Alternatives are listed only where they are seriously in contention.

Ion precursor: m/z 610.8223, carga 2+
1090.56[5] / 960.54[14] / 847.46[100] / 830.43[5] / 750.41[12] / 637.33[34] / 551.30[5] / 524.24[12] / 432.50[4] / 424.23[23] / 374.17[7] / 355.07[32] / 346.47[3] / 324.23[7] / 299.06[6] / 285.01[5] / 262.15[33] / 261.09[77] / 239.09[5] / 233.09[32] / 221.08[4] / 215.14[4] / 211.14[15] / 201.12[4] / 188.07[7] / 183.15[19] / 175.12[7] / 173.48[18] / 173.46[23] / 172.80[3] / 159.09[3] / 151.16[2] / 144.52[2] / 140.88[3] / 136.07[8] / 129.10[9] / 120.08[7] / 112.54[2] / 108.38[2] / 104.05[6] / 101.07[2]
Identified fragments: 175.12 = y1 +R | 262.15 = y2 +S | 524.24 = y4 +FD | 637.33 = y5 +L | 750.41 = y6 +I | 847.46 = y7 +P | 424.23 = y7²⁺ | 960.54 = y8 +L | 261.09 = b2 +ME | 374.17 = b3 +L | 830.43 = y7-NH3 | 233.09 = a2 | 183.15 = int. LP-CO | 211.14 = int. LP | 324.23 = int. LPI | 104.05 = Imm-M | 120.08 = Imm-F
Likeliest peptide: MELPILFDSR
Estimated confidence: 99%
Mods: none
Mass error: +2.4 ppm
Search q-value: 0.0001
Order not shown by the fragments: M1-E2, F7-D8

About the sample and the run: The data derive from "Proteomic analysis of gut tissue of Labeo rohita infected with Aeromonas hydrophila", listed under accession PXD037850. The sample analysed here came from Labeo rohita. Sample details: material: intestine tissue; treatment: vehicle (PBS injection); time: 48 hours post infection. Proteins were cut into peptides with trypsin. The spectra come from Orbitrap Fusion, and fragmentation was by HCD.